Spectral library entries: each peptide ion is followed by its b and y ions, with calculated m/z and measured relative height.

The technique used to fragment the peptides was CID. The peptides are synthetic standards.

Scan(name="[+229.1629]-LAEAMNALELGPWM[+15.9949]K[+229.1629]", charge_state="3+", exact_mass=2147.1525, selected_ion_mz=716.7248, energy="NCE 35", ions=[(343.254, 7, "b(1)"), (355.199, 5, "y(3) 2+"), (376.276, 29, "y(1)"), (403.725, 68, "y(4) 2+"), (414.291, 5, "b(2)"), (432.236, 54, "y(5) 2+"), (488.778, 32, "y(6) 2+"), (523.311, 29, "y(2)"), (543.334, 5, "b(3)"), (553.299, 22, "y(7) 2+"), (609.841, 10, "y(8) 2+"), (614.371, 20, "b(4)"), (645.360, 24, "y(9) 2+"), (702.381, 22, "y(10) 2+"), (709.390, 10, "y(3)"), (745.412, 10, "b(5)"), (767.902, 5, "y(11) 2+"), (803.420, 2, "y(12) 2+"), (806.443, 71, "y(4)"), (859.455, 7, "b(6)"), (863.465, 100, "y(5)"), (867.941, 2, "y(13) 2+"), (903.460, 5, "y(14) 2+"), (930.492, 27, "b(7)"), (976.549, 15, "y(6)"), (1043.576, 15, "b(8)"), (1105.591, 5, "y(7)"), (1172.618, 15, "b(9)"), (1285.702, 29, "b(10)"), (1342.724, 20, "b(11)")])

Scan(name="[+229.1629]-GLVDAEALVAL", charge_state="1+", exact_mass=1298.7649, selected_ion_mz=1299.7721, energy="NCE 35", ions=[(400.276, 1, "b(2)"), (499.344, 2, "b(3)"), (614.371, 20, "b(4)"), (685.408, 5, "b(5)"), (814.451, 19, "b(6)"), (885.488, 32, "b(7)"), (998.572, 70, "b(8)"), (1097.640, 100, "b(9)"), (1168.677, 57, "b(10)")])

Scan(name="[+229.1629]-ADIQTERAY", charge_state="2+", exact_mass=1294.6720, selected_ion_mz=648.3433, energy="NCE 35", ions=[(253.118, 3, "y(2)"), (269.635, 1, "y(4) 2+"), (301.207, 12, "b(1)"), (409.219, 30, "y(3)"), (416.234, 100, "b(2)"), (498.243, 2, "y(8) 2+"), (522.288, 63, "b(7) 2+"), (529.318, 25, "b(3)"), (538.262, 6, "y(4)"), (557.806, 23, "b(8) 2+"), (639.310, 41, "y(5)"), (657.377, 26, "b(4)"), (758.425, 15, "b(5)"), (767.368, 9, "y(6)"), (880.452, 99, "y(7)"), (887.467, 35, "b(6)"), (995.479, 16, "y(8)")])

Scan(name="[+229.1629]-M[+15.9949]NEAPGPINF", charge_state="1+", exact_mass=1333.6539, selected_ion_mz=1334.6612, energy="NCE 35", ions=[(490.266, 2, "y(4)"), (491.249, 3, "b(2)"), (620.291, 32, "b(3)"), (644.340, 62, "y(6)"), (691.328, 100, "b(4)"), (715.377, 16, "y(7)"), (788.381, 4, "b(5)"), (844.420, 1, "y(8)"), (845.402, 12, "b(6)"), (942.455, 2, "b(7)"), (958.463, 3, "y(9)"), (1055.539, 41, "b(8)"), (1169.582, 44, "b(9)")])

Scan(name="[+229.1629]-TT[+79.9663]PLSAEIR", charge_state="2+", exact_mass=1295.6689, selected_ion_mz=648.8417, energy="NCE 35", ions=[(288.203, 11, "y(2)"), (331.218, 1, "b(1)"), (417.246, 1, "y(3)"), (483.736, 1, "y(8) 2+"), (488.283, 4, "y(4)"), (512.232, 22, "b(2)"), (575.315, 3, "y(5)"), (609.285, 33, "b(3)"), (722.369, 2, "b(4)"), (785.452, 100, "y(7)"), (1009.480, 10, "b(7)"), (1122.565, 2, "b(8)")])

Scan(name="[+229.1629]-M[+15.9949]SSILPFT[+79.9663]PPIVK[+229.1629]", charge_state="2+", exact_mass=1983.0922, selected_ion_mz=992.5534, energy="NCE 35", ions=[(376.276, 8, "y(1)"), (377.206, 2, "b(1)"), (475.344, 2, "y(2)"), (551.270, 2, "b(3)"), (588.428, 2, "y(3)"), (664.354, 8, "b(4)"), (685.481, 3, "y(4)"), (760.938, 2, "y(11) 2+"), (777.438, 25, "b(5)"), (782.534, 100, "y(5)"), (874.491, 3, "b(6)"), (963.548, 3, "y(6)"), (1021.559, 2, "b(7)"), (1110.616, 5, "y(7)"), (1202.573, 1, "b(8)"), (1207.669, 12, "y(8)"), (1320.753, 3, "y(9)"), (1607.901, 1, "y(12)"), (1608.831, 3, "b(12)")])

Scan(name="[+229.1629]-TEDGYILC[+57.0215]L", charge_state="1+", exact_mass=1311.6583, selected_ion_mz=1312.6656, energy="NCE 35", ions=[(460.260, 7, "b(2)"), (575.287, 67, "b(3)"), (632.309, 14, "b(4)"), (795.372, 79, "b(5)"), (908.456, 100, "b(6)"), (1021.540, 94, "b(7)"), (1181.571, 47, "b(8)")])

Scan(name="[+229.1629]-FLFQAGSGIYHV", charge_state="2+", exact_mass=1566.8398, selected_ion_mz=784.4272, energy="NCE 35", ions=[(255.145, 7, "y(2)"), (377.239, 50, "b(1)"), (418.208, 10, "y(3)"), (490.323, 11, "b(2)"), (531.293, 1, "y(4)"), (588.314, 5, "y(5)"), (596.311, 4, "y(11) 2+"), (637.391, 100, "b(3)"), (675.346, 9, "y(6)"), (725.888, 77, "b(11) 2+"), (732.367, 5, "y(7)"), (765.450, 12, "b(4)"), (803.405, 3, "y(8)"), (836.487, 8, "b(5)"), (893.508, 5, "b(6)"), (931.463, 2, "y(9)"), (980.540, 7, "b(7)"), (1037.562, 15, "b(8)"), (1078.532, 4, "y(10)"), (1150.646, 33, "b(9)"), (1191.616, 4, "y(11)"), (1313.709, 42, "b(10)")])

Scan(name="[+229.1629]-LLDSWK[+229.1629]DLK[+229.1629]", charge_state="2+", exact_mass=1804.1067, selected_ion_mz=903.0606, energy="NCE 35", ions=[(343.254, 13, "b(1)"), (376.276, 15, "y(1)"), (456.338, 11, "b(2)"), (481.326, 2, "y(4) 2+"), (489.360, 87, "y(2)"), (571.365, 74, "b(3)"), (574.366, 4, "y(5) 2+"), (601.371, 4, "b(6) 2+"), (604.387, 10, "y(3)"), (617.882, 100, "y(6) 2+"), (658.884, 62, "b(7) 2+"), (675.395, 8, "y(7) 2+"), (715.426, 6, "b(8) 2+"), (731.937, 11, "y(8) 2+"), (844.477, 5, "b(5)"), (961.645, 13, "y(4)"), (1147.724, 7, "y(5)"), (1201.734, 9, "b(6)"), (1234.756, 65, "y(6)"), (1316.761, 76, "b(7)"), (1349.783, 11, "y(7)"), (1429.846, 8, "b(8)"), (1462.867, 9, "y(8)")])

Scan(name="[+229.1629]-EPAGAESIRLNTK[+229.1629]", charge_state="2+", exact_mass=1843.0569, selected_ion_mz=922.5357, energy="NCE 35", ions=[(359.213, 17, "b(1)"), (376.276, 6, "y(1)"), (456.266, 1, "b(2)"), (477.323, 3, "y(2)"), (487.321, 1, "y(6) 2+"), (527.303, 3, "b(3)"), (530.837, 5, "y(7) 2+"), (570.814, 2, "b(9) 2+"), (584.324, 3, "b(4)"), (591.366, 3, "y(3)"), (627.356, 2, "b(10) 2+"), (655.361, 4, "b(5)"), (659.388, 2, "y(10) 2+"), (684.378, 2, "b(11) 2+"), (704.450, 6, "y(4)"), (734.901, 9, "b(12) 2+"), (743.433, 100, "y(12) 2+"), (784.404, 9, "b(6)"), (860.552, 10, "y(5)"), (871.436, 5, "b(7)"), (973.636, 2, "y(6)"), (984.520, 2, "b(8)"), (1060.668, 14, "y(7)"), (1140.621, 2, "b(9)"), (1189.710, 3, "y(8)"), (1260.747, 1, "y(9)"), (1317.769, 5, "y(10)"), (1367.748, 2, "b(11)"), (1388.806, 2, "y(11)"), (1468.796, 6, "b(12)"), (1485.859, 39, "y(12)")])